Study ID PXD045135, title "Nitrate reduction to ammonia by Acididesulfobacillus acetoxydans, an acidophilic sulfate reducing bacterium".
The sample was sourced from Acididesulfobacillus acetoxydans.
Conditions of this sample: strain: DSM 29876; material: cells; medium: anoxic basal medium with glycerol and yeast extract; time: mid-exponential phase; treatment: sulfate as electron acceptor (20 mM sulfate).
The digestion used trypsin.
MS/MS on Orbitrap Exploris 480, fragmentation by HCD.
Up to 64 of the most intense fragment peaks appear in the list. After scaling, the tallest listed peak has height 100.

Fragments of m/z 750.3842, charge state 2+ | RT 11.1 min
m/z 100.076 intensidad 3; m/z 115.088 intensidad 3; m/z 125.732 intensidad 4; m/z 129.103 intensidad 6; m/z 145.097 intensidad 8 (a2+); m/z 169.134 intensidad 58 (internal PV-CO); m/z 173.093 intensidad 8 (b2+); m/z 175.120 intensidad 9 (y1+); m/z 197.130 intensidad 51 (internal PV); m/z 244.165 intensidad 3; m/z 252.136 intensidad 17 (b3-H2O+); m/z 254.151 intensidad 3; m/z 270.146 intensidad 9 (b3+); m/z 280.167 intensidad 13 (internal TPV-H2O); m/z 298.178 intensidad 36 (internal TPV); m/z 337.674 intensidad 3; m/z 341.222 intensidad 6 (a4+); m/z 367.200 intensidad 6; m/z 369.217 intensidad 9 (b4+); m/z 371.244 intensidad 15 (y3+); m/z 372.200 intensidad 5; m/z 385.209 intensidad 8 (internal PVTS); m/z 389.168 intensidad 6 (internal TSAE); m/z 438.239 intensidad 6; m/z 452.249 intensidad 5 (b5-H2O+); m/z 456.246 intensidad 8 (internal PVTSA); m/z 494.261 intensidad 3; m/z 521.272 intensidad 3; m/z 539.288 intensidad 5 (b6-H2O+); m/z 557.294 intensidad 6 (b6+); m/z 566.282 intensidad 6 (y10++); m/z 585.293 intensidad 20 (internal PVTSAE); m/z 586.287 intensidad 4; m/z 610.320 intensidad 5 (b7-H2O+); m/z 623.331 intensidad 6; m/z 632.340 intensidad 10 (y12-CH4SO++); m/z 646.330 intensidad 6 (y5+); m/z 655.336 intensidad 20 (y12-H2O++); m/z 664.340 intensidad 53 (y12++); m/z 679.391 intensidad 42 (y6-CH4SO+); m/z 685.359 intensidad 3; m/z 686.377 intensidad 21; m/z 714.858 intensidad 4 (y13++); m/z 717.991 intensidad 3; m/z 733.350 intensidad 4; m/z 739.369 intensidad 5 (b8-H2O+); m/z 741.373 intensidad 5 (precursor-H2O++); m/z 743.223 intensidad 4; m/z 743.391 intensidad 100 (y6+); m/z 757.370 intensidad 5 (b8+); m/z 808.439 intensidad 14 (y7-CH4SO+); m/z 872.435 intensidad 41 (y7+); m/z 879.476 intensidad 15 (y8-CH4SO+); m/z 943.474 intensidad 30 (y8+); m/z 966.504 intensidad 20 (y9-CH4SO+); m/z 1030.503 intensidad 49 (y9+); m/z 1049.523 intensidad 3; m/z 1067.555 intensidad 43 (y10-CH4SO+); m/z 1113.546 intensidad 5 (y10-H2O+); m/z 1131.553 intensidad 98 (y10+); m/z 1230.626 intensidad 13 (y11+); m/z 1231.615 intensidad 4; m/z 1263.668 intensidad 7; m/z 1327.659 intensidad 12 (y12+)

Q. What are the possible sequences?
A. ATPVTSAEPQM[+15.9949]PVR
Probability correct: 0.99

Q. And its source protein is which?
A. Beta-defensin antibiotic antimicrobial defensin beta signal defensin bd-32 defb-32 (DEACI_2519, A0A8S0W8J0), residues 139 to 152 (other genes whose proteins hold it: 1).

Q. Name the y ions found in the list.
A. y1, y3, y5, y6, y7, y8, y9, y10, y11, y12 and y13.

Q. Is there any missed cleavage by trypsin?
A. No site was missed.

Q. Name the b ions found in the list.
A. b2, b3, b4, b6 and b8.